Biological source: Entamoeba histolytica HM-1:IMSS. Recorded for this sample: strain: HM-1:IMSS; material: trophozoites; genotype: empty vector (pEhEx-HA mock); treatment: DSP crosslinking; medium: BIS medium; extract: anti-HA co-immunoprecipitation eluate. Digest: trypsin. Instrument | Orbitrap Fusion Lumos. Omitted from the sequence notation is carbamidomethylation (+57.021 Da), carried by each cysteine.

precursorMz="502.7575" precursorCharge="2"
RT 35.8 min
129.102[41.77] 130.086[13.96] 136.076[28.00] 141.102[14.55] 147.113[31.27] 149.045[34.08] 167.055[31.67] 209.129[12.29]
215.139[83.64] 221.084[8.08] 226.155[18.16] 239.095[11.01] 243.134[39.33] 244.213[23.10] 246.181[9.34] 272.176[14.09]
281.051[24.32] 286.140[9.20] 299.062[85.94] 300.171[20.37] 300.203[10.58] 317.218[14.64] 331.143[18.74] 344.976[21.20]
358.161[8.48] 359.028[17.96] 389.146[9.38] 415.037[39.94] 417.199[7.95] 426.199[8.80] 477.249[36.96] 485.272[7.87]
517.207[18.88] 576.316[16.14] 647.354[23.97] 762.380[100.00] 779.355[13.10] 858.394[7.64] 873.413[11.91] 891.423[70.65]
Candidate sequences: {"IEDAVCAVK": "near certain"}
Modified residues: only the fixed ones
Bond coverage: 8 of 8
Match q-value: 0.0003
Measured neutral mass: 1003.500 Da
Assigned peaks:
129.10,y1-H2O
130.09,y1-NH3
147.11,y1
215.14,a2
243.13,b2
246.18,y2
286.14,DAV internal
317.22,y3
331.14,AVC internal
358.16,b3
477.25,y4
576.32,y5
647.35,y6
762.38,y7
858.39,b8
873.41,y8-H2O
891.42,y8